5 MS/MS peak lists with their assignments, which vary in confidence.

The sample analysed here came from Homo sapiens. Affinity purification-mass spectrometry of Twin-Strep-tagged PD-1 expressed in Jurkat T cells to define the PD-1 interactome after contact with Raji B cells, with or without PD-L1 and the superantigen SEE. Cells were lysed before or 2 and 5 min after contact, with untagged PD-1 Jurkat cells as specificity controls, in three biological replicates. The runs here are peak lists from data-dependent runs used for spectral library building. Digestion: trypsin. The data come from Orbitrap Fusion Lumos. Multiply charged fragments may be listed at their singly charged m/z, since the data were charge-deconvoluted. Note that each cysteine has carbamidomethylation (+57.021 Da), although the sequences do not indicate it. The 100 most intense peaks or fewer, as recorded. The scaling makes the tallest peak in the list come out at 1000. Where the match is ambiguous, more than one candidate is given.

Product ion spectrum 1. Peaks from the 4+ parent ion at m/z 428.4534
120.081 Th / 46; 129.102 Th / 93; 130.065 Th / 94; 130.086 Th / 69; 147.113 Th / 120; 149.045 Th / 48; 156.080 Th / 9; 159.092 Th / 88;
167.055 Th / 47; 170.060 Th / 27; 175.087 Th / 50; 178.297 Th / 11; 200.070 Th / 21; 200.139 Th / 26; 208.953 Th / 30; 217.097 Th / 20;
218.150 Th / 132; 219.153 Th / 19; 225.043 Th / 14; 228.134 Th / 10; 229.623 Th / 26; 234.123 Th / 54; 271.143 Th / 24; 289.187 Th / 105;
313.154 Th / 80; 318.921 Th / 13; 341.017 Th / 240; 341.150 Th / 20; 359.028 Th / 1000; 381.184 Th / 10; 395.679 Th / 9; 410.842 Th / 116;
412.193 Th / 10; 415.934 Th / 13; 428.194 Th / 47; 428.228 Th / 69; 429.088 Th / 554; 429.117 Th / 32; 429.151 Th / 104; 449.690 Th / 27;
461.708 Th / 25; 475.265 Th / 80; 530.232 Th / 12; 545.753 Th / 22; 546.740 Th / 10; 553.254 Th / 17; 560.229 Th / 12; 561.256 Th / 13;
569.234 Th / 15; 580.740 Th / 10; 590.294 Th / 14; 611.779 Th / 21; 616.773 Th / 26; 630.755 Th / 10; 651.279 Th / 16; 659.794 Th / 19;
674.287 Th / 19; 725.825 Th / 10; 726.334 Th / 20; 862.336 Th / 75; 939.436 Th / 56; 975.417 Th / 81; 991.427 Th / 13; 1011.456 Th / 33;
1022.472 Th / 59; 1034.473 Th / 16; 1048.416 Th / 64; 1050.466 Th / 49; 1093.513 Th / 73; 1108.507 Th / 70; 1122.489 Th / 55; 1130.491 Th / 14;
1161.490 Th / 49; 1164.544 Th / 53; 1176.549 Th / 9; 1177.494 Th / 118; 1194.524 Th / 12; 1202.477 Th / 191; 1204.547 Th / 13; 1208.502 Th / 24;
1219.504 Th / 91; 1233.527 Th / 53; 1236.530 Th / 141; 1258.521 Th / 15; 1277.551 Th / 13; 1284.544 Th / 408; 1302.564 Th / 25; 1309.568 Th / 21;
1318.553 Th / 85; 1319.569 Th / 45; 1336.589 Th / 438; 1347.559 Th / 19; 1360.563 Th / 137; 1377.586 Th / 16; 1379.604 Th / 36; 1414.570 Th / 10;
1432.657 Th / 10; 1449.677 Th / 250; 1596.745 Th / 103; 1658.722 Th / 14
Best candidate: not identified

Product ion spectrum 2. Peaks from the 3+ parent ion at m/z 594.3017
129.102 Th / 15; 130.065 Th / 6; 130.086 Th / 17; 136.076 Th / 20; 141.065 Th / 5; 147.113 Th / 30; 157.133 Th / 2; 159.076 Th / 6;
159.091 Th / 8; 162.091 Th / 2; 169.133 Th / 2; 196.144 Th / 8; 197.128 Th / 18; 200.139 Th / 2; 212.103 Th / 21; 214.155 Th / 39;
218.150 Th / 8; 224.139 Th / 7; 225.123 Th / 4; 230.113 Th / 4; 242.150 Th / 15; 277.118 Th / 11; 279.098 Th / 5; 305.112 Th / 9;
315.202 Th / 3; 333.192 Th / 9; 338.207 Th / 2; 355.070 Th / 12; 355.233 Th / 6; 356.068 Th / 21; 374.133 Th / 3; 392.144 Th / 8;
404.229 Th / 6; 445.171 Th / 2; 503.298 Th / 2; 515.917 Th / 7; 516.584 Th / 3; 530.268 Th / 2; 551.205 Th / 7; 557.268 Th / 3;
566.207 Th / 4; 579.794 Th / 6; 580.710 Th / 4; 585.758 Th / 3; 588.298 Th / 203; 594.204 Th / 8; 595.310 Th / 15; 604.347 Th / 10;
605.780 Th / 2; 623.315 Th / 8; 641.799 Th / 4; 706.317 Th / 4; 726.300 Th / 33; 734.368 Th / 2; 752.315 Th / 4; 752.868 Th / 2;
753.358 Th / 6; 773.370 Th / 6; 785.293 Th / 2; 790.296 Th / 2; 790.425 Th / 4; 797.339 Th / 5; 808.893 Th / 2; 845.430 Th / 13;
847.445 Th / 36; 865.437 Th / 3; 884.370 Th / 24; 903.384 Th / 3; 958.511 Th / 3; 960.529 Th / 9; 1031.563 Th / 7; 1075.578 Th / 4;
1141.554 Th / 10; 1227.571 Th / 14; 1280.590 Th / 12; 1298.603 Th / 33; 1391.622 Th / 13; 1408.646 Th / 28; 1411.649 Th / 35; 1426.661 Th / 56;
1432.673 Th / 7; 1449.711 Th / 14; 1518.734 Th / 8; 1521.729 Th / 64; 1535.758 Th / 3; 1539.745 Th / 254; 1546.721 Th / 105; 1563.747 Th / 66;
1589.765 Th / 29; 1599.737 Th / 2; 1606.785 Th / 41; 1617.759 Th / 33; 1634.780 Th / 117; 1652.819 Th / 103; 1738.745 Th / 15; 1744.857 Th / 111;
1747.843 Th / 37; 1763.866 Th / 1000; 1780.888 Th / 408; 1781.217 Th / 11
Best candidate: QLLQANPILESFGNAK with a calcium ion in place of two protons (+37.947 Da) (unlocalised) (good, 90%)
Marked peaks: 129.10 is y1-H2O; 130.09 is y1-NH3; 147.11 is y1; 200.14 is y2-H2O; 214.16 is a2; 218.15 is y2; 224.14 is b2-H2O; 225.12 is b2-NH3; 242.15 is b2; 338.21 is b3-NH3; 355.23 is b3; 557.27 is y10++; 588.30 is parent-H2O+++; 623.32 is y6; 790.30 is y7; 903.38 is y8; 1141.55 is b10-NH3; 1227.57 is y11; 1280.59 is y12-H2O; 1298.60 is y12; 1408.65 is y13-H2O; 1426.66 is y13; 1432.67 is b13-NH3; 1449.71 is b13; 1521.73 is y14-H2O; 1535.76 is a14; 1539.75 is y14; 1546.72 is b14-NH3; 1563.75 is b14; 1606.79 is a15; 1617.76 is b15-NH3; 1634.78 is b15; 1652.82 is y15; 1780.89 is parent

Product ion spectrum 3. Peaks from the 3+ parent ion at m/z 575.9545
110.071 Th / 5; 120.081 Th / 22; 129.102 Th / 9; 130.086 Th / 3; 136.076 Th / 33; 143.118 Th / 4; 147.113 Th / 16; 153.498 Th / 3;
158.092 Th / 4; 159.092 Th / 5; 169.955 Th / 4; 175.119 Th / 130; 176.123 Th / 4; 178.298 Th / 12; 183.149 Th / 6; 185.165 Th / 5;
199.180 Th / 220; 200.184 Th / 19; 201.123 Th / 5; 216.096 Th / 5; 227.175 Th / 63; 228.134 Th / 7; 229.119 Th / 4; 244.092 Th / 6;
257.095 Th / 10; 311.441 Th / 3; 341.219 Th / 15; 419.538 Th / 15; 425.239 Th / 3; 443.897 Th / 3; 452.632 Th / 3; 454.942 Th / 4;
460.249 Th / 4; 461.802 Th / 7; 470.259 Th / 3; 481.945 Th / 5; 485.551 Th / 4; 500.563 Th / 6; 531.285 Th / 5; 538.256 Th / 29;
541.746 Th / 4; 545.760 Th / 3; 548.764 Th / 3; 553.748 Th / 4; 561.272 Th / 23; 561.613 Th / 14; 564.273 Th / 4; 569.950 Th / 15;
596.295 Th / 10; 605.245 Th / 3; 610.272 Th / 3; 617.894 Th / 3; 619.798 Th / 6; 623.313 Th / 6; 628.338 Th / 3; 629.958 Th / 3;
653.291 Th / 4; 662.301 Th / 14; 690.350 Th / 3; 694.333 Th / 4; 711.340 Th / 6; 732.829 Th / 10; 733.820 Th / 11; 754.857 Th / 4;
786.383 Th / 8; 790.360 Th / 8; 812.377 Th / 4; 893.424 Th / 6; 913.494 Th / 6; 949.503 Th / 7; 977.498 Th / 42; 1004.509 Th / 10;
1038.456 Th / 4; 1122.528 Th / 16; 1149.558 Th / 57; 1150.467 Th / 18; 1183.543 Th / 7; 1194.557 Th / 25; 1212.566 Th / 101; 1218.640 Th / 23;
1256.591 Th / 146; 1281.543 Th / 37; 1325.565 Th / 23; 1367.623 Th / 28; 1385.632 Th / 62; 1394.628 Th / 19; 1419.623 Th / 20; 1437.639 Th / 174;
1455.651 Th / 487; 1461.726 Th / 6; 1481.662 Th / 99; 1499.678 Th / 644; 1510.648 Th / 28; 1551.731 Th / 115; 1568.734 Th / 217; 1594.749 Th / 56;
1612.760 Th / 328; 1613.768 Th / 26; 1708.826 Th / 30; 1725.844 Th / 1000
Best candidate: no confident match

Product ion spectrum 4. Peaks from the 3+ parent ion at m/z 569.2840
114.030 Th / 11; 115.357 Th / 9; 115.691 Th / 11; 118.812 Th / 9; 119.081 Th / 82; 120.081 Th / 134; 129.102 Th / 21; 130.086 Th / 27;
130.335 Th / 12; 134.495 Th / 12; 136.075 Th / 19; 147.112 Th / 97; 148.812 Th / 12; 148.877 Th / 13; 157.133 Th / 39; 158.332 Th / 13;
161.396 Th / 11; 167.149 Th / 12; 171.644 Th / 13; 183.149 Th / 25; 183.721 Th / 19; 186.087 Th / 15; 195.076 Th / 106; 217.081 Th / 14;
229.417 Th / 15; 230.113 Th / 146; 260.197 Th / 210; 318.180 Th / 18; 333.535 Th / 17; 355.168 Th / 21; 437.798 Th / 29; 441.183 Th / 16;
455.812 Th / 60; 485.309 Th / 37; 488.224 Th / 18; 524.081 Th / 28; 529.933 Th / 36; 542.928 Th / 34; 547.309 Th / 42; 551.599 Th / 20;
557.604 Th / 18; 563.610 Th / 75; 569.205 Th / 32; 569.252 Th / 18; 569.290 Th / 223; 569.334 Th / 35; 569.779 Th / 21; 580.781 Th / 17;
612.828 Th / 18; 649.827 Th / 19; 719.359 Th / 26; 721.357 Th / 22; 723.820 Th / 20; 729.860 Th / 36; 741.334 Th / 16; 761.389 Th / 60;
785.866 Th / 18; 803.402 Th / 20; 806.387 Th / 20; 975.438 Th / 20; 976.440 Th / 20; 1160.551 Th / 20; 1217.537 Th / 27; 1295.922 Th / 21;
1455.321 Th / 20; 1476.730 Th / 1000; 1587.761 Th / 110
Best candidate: TQGFLALFSGDTGEIK and a sodium ion in place of a proton (+21.982 Da), position not fixed by the fragments (tentative, 40%)
Marked peaks: 120.08 is Imm-F; 129.10 is y1-H2O; 130.09 is y1-NH3; 147.11 is y1; 186.09 is internal-QG; 230.11 is b2; 260.20 is y2; 318.18 is internal-GFL; 488.22 is y9++; 547.31 is y5; 563.61 is parent-NH3+++; 729.86 is y14-H2O++; 741.33 is y7; 975.44 is y9; 976.44 is y9 iso1; 1476.73 is y14; 1587.76 is y15-NH3

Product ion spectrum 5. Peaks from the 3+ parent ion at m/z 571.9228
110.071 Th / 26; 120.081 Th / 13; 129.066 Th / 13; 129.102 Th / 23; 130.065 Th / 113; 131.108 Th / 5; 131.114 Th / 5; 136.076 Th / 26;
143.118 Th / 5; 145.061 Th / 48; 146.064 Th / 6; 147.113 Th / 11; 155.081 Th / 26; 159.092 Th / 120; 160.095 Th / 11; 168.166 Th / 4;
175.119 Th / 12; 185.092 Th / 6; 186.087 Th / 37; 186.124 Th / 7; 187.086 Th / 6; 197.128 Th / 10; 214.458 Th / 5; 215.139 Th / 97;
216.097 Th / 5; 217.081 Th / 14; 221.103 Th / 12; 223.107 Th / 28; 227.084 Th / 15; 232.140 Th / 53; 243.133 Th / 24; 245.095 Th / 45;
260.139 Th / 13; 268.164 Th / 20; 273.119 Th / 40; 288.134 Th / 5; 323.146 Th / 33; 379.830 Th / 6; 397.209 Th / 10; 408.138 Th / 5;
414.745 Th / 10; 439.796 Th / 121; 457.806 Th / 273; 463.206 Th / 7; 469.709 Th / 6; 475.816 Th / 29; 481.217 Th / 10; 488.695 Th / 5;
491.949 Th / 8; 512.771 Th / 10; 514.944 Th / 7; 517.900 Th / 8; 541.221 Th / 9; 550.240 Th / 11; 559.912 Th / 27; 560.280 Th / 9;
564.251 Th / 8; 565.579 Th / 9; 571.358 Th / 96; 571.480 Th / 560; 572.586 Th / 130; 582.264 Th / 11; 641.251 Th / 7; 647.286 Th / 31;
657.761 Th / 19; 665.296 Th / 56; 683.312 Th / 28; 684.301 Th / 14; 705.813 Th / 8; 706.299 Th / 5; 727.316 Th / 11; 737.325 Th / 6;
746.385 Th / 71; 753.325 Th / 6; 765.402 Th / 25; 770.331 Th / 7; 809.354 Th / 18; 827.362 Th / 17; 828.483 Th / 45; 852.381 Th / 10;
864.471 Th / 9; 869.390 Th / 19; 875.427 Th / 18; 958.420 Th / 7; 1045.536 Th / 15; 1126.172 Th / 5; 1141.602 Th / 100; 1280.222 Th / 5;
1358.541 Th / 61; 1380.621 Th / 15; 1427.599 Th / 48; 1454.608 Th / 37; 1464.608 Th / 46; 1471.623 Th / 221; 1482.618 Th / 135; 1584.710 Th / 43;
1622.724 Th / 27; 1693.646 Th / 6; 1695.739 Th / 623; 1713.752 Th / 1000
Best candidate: no confident match